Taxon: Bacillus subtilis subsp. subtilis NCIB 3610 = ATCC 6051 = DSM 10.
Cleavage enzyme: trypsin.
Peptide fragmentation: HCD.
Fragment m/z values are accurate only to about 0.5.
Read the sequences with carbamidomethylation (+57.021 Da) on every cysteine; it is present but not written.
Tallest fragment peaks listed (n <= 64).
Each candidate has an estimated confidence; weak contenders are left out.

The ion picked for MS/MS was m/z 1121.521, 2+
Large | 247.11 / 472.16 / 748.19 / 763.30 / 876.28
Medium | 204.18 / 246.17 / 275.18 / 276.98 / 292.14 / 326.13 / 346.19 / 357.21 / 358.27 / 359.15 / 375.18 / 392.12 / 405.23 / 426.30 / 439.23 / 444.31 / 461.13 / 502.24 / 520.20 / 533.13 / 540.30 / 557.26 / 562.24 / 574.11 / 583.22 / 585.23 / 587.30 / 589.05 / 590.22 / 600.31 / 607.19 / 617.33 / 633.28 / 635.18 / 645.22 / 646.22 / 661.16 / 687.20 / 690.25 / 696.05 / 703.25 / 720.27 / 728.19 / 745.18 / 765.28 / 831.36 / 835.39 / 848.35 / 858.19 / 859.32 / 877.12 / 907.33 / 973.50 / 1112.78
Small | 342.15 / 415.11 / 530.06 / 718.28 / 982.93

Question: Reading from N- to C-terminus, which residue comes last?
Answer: It is lysine (K).

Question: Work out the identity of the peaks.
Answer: 204.18 = y2, 275.18 = y3, 346.19 = y4, 461.13 = y5, 574.11 = y6, 687.20 = y7, 530.06 = b5, 645.22 = b6, 907.33 = b8, 557.26 = y6-NH3, 375.18 = b4-H2O, 502.24 = a5, 1112.78 = prec-H2O++

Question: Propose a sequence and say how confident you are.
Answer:
1. YDGGHDFDLDSSVFLLDAAGK [99%]